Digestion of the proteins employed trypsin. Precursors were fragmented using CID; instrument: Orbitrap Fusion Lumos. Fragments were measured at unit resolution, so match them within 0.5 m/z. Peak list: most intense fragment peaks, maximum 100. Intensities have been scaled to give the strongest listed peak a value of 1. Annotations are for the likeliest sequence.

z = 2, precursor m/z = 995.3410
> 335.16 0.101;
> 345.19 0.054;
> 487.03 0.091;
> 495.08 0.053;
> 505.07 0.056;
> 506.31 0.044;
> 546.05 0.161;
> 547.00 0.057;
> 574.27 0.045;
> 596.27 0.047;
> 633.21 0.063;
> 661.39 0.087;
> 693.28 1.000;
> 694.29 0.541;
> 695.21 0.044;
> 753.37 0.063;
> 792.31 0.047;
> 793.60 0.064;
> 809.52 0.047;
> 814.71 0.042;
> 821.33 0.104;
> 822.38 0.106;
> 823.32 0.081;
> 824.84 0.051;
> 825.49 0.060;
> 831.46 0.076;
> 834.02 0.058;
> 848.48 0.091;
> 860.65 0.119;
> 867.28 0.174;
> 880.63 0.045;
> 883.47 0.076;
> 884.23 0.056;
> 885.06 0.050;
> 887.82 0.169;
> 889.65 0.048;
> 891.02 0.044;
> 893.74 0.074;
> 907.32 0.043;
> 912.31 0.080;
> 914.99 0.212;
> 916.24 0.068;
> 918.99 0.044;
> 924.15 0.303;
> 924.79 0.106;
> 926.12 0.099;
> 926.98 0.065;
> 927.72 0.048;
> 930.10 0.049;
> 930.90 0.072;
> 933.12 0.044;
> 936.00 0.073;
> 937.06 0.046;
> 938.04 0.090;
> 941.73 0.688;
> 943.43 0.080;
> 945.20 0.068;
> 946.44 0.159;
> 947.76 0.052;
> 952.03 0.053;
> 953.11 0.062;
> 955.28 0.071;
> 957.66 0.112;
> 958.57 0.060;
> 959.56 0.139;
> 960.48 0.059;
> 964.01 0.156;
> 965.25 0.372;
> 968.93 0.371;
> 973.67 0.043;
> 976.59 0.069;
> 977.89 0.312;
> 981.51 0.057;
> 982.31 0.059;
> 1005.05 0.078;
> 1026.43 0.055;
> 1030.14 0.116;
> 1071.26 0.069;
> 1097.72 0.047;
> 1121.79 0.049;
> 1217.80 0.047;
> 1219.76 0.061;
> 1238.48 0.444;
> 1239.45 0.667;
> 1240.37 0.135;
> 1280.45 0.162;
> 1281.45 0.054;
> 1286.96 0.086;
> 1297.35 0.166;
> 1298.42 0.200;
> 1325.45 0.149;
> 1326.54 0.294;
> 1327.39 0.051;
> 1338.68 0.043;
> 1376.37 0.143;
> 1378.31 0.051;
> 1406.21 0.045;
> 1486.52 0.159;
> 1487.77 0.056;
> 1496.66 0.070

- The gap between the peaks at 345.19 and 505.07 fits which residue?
  Observed 159.88, residue mass 160.03, matched to cysteine (C) with carbamidomethylation.

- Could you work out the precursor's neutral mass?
  Neutral mass: 1988.667 Da; formula: (m/z − 1.00728) × 2.

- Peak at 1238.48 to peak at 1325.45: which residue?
  Gap of 86.97 observed, consistent with residue mass 87.03 for serine (S).

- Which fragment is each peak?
  335.16: y2 +C[Carbamidomethyl]R; 495.08: y3 +C[Carbamidomethyl]; 596.27: y4 +T; 693.28: y5 +P; 821.33: y6 +Q; 1238.48: y9 +PC[Carbamidomethyl]C[Carbamidomethyl]; 1325.45: y10 +S; 867.28: y13^2+ +SC[Carbamidomethyl]C[Carbamidomethyl]; 924.15: y14^2+ +N; 345.19: b3 +[Acetyl]-TNS; 505.07: b4 +C[Carbamidomethyl]; 1297.35: b10; 914.99: y14-H2O^2+; 487.03: b4-H2O; 1280.45: b10-NH3; 1376.37: b11-H2O; 694.29: y5 M+1; 1281.45: b10-NH3 M+1

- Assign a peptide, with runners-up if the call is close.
  [Acetyl]-TNSC[Carbamidomethyl]C[Carbamidomethyl]SPC[Carbamidomethyl]C[Carbamidomethyl]QPTC[Carbamidomethyl]C[Carbamidomethyl]R [almost certain, 99%]

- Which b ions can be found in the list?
  b3, b4 and b10.

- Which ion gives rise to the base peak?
  At m/z 693.28 the ion is y5, which denotes the last 5 residues (PTCCR), charge 1+.